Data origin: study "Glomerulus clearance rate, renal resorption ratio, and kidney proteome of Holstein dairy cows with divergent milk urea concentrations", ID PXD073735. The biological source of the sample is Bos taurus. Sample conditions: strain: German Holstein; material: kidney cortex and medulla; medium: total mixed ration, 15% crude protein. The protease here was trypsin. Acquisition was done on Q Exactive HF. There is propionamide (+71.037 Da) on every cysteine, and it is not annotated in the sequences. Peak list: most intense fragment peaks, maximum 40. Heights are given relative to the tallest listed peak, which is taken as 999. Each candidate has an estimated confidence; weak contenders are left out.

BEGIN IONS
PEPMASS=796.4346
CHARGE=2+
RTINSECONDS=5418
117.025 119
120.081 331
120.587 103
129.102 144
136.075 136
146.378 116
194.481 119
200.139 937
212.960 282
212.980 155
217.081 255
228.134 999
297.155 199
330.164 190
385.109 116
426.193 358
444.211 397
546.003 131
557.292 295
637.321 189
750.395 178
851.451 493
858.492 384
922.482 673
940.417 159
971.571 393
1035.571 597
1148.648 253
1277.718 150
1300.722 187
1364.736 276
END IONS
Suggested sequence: NLSEIIATIM[Oxidation]ETLK
Est. probability: 99%
Modified residues: oxidation on M10
Chemical formula: C69H122N16O24S
Calculated mass: 1590.8539 Da
Mass error: +0.5 ppm
Intensity explained: 79%
Backbone bonds with an ion: 8 of 13
Species: Bos taurus
Fragment annotation:
m/z 228.13: b2
m/z 200.14: a2
m/z 922.48: y8
m/z 1035.57: y9
m/z 851.45: y7
m/z 444.21: b4
m/z 971.57: y9-CH4SO
m/z 858.49: y8-CH4SO
m/z 426.19: b4-H2O
m/z 557.29: b5
m/z 1364.74: y12
m/z 217.08: int. SE
m/z 1148.65: y10
m/z 297.16: b3-H2O
m/z 330.16: int. LSE
m/z 637.32: y5
m/z 750.40: y6
m/z 1277.72: y11
m/z 129.10: y1-H2O